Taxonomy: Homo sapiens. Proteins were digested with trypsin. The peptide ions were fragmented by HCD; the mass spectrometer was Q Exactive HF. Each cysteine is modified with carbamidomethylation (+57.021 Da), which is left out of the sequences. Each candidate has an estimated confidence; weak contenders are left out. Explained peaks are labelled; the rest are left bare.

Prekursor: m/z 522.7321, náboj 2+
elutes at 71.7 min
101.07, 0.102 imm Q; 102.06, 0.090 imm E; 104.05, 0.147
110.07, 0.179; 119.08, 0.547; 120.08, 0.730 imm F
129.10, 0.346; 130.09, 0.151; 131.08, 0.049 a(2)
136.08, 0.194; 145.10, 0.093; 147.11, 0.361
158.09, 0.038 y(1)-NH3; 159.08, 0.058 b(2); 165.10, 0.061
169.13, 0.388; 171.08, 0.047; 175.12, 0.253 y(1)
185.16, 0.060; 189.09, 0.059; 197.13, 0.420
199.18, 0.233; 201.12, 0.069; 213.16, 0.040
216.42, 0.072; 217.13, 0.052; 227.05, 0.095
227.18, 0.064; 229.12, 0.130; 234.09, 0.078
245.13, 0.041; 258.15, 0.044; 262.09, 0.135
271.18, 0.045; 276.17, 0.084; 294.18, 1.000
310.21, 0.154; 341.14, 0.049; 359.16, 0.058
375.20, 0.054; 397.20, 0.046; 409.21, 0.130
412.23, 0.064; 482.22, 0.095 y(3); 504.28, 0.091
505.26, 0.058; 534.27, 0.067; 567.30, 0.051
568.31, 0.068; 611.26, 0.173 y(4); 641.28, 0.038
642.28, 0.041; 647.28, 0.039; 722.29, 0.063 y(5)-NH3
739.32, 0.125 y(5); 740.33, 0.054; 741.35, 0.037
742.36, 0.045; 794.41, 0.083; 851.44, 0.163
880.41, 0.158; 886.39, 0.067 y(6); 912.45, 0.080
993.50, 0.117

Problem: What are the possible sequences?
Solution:
- GTFQEFCR - very strong
Probably mixed in: TCPVIISSTAHYSK [z=3] - 147.11 y(1) | 262.09 b(2) | 397.20 y(3) | 534.27 y(4) | 880.41 y(8) | 993.50 y(9)